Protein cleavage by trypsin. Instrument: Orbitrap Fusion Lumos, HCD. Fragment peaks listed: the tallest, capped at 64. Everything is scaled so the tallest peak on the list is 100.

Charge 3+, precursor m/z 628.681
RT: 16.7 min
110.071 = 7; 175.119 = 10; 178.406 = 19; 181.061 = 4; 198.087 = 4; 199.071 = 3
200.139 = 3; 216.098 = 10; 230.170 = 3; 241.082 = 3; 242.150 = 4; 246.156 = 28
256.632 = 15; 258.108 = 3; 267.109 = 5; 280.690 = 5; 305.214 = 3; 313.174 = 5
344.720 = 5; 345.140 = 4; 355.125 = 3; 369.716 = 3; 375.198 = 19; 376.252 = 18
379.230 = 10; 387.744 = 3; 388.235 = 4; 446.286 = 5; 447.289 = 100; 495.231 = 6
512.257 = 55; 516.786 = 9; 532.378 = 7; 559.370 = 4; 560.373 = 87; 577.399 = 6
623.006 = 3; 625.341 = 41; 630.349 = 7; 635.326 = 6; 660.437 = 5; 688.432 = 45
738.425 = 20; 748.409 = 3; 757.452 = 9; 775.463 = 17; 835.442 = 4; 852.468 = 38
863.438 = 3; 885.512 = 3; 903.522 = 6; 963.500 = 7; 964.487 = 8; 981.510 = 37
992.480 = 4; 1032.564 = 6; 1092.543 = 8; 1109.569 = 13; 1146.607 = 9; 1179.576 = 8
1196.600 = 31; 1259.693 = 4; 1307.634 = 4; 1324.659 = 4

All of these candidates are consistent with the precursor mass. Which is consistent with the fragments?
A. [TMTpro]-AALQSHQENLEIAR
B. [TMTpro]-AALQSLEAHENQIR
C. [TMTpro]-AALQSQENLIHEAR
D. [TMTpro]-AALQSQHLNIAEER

It is C, [TMTpro]-AALQSQENLIHEAR. Count the b and y ions that match: 10 for A, 9 for B, 23 for C and 11 for D.

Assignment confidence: 0.99
Peak annotations: {"110.071": "immonium H", "175.119": "y1", "198.087": "QS-H2O internal", "216.098": "QS internal", "242.150": "LQ internal", "246.156": "y2", "256.632": "y4 2+", "258.108": "QE internal", "267.109": "HE internal", "305.214": "whole tag", "313.174": "y5 2+", "345.140": "SQE internal", "369.716": "y6 2+", "375.198": "y3", "376.252": "b1", "447.289": "b2", "495.231": "y4-NH3", "512.257": "y4", "532.378": "a3", "560.373": "b3", "623.006": "p-NH3 3+", "625.341": "y5", "660.437": "a4", "688.432": "b4", "738.425": "y6", "757.452": "b5-H2O", "775.463": "b5", "835.442": "y7-NH3", "852.468": "y7", "885.512": "b6-H2O", "903.522": "b6", "963.500": "y8-H2O", "964.487": "y8-NH3", "981.510": "y8", "1032.564": "b7", "1092.543": "y9-NH3", "1109.569": "y9", "1146.607": "b8", "1179.576": "y10-NH3", "1196.600": "y10", "1259.693": "b9", "1307.634": "y11-NH3", "1324.659": "y11"}